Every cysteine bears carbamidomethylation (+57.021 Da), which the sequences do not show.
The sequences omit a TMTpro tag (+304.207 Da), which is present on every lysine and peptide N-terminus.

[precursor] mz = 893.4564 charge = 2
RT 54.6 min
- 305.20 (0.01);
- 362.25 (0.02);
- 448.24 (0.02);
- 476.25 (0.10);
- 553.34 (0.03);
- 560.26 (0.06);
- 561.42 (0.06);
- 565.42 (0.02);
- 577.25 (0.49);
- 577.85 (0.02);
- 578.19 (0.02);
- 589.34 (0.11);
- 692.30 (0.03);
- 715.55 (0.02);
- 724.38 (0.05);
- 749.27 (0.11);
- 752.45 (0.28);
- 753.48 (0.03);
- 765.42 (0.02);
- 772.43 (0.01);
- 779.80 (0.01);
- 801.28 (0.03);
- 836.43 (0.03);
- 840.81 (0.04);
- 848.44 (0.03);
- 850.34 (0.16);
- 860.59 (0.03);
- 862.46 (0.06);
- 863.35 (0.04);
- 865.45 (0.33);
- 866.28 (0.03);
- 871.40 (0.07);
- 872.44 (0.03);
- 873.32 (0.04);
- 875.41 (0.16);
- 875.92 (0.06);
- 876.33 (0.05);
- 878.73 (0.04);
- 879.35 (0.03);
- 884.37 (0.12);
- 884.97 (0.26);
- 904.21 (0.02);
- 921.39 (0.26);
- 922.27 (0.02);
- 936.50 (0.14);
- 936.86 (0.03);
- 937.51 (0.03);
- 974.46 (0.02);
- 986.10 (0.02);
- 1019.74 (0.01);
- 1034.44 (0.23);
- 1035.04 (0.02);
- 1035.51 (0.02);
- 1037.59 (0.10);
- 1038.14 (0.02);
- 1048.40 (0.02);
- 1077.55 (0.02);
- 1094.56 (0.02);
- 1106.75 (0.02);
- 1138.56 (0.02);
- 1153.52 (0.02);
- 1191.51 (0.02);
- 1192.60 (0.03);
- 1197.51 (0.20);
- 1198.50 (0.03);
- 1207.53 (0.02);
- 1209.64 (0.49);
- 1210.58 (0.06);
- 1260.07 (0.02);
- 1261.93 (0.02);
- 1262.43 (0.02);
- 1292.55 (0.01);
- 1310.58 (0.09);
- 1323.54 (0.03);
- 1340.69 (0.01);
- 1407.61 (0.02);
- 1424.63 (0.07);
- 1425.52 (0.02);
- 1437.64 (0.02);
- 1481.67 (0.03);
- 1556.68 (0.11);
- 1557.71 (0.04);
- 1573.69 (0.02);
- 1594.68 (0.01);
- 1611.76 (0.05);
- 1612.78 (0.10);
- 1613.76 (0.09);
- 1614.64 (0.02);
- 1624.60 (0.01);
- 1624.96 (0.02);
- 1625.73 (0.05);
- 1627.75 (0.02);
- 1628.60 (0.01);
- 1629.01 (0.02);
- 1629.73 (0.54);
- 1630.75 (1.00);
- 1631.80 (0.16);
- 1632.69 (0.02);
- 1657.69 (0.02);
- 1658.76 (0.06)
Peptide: GNLYIATGDNNSSR
Chance of being right: 99%
PTMs: only the fixed ones | Formula: C68[13C]7H121N21[15N]2O27 | Share of listed intensity explained: 50% | Measured neutral mass: 1784.898 Da
Interpreted peaks: 362.25: b1 | 476.25: b2 | 560.26: y5-NH3 | 561.42: a3 | 577.25: y5 | 589.34: b3 | 692.30: y6 | 724.38: a4 | 749.27: y7 | 752.45: b4 | 753.48: b4 iso1 | 848.44: b5-NH3 | 850.34: y8 | 865.45: b5 | 866.28: b5 iso1 | 884.37: parent-H2O^2+ | 921.39: y9 | 922.27: y9 iso1 | 936.50: b6 | 1034.44: y10 | 1037.59: b7 | 1094.56: b8 | 1192.60: b9-NH3 | 1197.51: y11 | 1198.50: y11 iso1 | 1209.64: b9 | 1210.58: b9 iso1 | 1310.58: y12 | 1323.54: b10 | 1424.63: y13 | 1425.52: y13 iso1 | 1437.64: b11 | 1611.76: b13

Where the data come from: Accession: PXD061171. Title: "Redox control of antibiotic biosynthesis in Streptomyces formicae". The sample material stems from Streptomyces formicae. For digestion, trypsin was used. Tandem mass spectra were obtained on Orbitrap Eclipse by means of CID fragmentation. Fragment m/z values are accurate only to about 0.5.